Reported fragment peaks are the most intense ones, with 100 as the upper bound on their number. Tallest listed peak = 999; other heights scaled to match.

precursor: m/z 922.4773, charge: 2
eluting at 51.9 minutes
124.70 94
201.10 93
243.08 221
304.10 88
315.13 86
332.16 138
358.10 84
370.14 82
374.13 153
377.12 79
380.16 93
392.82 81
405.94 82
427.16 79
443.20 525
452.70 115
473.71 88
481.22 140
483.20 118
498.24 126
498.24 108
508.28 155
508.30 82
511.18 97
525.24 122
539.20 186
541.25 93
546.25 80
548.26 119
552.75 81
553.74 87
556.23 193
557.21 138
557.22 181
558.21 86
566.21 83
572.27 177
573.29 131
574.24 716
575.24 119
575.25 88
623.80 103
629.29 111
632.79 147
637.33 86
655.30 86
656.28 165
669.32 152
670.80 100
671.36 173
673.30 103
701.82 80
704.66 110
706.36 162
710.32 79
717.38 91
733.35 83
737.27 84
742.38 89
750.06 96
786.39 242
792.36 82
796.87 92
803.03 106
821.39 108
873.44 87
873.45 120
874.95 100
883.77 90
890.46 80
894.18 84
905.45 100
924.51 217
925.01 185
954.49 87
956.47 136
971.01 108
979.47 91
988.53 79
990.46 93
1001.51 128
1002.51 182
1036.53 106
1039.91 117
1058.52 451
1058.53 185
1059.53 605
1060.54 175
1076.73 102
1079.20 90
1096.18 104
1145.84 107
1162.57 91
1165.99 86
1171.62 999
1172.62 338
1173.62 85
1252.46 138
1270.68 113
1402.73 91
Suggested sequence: TVNQMVIGGAMAYTFLK - 99%
Chemical formula: C83H134N20O23S2 | Theoretical neutral mass: 1842.9372 Da | Error: +1.5 ppm | Explained intensity: 35% | Backbone bonds with an ion: 11 of 16 | Neutral mass: 1842.940 Da | Order taken from the database: T1-V2, G9-A10, T14-K17
Matched peaks:
* 508.28 = y4
* 671.36 = y5
* 742.38 = y6
* 873.45 = y7
* 1001.51 = y9
* 1058.52 = y10
* 1171.62 = y11
* 1270.68 = y12
* 201.10 = b2
* 315.13 = b3
* 443.20 = b4
* 574.24 = b5
* 673.30 = b6
* 786.39 = b7
* 556.23 = b5-H2O
* 655.30 = b6-H2O
* 656.28 = b6-NH3
* 954.49 = b10-NH3
* 546.25 = a5
* 575.24 = b5 13C
* 1172.62 = y11 13C

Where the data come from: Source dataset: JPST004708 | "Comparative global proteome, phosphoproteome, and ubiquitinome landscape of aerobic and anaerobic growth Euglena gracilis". The material is from Euglena gracilis. The enzyme used for digestion was trypsin. Fragments were measured at unit resolution, so match them within 0.5 m/z.